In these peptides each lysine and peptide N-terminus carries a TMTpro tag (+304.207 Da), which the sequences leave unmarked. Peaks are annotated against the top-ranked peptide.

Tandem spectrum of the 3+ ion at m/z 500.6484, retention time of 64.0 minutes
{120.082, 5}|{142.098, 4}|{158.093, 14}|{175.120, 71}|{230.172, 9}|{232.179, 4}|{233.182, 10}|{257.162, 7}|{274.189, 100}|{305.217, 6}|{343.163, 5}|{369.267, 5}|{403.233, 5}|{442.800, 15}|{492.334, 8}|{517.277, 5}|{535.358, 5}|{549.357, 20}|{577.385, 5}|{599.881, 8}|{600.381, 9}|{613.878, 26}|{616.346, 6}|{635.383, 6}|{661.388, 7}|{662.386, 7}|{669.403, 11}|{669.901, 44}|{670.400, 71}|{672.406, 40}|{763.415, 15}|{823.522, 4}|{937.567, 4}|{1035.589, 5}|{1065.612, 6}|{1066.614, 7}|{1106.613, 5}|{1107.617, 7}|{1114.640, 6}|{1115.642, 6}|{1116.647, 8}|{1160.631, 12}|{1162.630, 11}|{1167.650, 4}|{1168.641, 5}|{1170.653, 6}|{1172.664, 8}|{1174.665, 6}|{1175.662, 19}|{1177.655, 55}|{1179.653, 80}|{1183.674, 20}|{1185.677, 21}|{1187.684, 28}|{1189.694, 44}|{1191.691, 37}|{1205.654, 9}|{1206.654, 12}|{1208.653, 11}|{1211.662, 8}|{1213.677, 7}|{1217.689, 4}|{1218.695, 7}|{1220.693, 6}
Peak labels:
- imm(F), 120.082
- y1-NH3, 158.093
- y1, 175.120
- y2-NH3, 257.162
- y2, 274.189
- intact tag, 305.217
- int(VNE), 343.163
- b1^2+, 369.267
- y3, 403.233
- b2^2+, 442.800
- b3^2+, 492.334
- y4, 517.277
- b4^2+, 549.357
- b5^2+, 613.878
- y5, 616.346
- y6, 763.415
Candidate: KFVNEVR
Confidence in the match: high, 99%
Chemical formula: C56[13C]14H116N14[15N]4O17; Error: +7.8 ppm; Explained intensity: 30%; Backbone bonds with an ion: 6 of 6; Measured neutral mass: 1498.923 Da; Order not shown by the fragments: none

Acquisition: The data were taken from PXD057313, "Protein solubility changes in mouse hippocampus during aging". The sample under study is from Mus musculus. Recorded for this sample: run type: fraction series; material: hippocampus; fraction: 11. Digestion of the proteins employed trypsin. The peptide ions were fragmented by HCD; the mass spectrometer was Orbitrap Exploris 480.